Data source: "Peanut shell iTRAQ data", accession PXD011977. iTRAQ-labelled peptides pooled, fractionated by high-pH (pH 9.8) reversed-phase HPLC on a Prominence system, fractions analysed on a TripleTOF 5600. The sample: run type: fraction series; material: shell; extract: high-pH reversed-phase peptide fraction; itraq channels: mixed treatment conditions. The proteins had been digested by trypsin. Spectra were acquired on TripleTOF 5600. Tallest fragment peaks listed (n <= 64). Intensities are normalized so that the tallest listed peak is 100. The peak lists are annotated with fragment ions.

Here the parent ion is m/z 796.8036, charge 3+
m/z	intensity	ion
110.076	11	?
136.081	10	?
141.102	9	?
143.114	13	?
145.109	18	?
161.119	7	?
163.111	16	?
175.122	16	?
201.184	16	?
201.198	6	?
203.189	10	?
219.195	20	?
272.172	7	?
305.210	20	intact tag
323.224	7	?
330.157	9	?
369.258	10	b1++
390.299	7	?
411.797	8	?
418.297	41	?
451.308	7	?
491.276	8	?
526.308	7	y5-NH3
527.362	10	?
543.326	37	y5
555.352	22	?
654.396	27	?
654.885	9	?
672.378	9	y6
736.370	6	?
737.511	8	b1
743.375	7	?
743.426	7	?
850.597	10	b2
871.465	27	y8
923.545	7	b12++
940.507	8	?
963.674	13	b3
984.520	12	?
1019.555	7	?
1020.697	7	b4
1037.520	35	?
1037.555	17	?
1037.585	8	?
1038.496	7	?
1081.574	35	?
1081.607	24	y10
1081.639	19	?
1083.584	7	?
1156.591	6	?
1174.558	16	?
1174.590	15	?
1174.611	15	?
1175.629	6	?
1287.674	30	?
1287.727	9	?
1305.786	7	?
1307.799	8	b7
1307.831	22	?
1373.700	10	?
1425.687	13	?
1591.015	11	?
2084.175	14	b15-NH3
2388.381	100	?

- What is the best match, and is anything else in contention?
  [+304.2054]-K[+304.2054]LIGATDPLQAEPGTIR
Confidence: 99%
Other candidates: none in contention

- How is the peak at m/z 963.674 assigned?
  Ion: b3. m/z: 963.674. Corresponds to the first 3 residues (KLI), charge 1+.